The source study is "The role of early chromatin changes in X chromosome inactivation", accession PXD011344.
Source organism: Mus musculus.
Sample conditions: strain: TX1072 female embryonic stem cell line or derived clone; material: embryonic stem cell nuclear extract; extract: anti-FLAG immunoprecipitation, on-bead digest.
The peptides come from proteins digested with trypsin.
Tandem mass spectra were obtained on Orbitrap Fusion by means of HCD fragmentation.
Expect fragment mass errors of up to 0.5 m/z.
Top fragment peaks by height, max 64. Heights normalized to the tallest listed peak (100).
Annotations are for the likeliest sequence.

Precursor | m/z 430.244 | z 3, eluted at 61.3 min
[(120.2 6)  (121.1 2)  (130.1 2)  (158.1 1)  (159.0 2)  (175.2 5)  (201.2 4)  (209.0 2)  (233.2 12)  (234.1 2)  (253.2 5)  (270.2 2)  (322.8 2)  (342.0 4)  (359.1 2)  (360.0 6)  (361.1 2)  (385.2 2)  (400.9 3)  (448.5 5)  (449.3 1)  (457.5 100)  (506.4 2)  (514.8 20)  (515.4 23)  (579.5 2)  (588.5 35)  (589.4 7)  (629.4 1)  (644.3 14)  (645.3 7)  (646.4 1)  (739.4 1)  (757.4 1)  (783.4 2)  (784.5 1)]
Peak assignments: 120.2: Imm-F, 159.0: Imm-W, 175.2: y1, 233.2: a2, 400.9: y6^2+, 457.5: y7^2+, 514.8: y8^2+ or b8^2+, 588.5: y9^2+, 644.3: y5, 783.4: y6-NH3, 784.5: y6-NH3 isotope
Putative IDs:
- LFDIRPVWSR, confident
Backbone bonds with an ion: 5 of 9; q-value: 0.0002; Species: Mus musculus; Observed mass: 1287.710 Da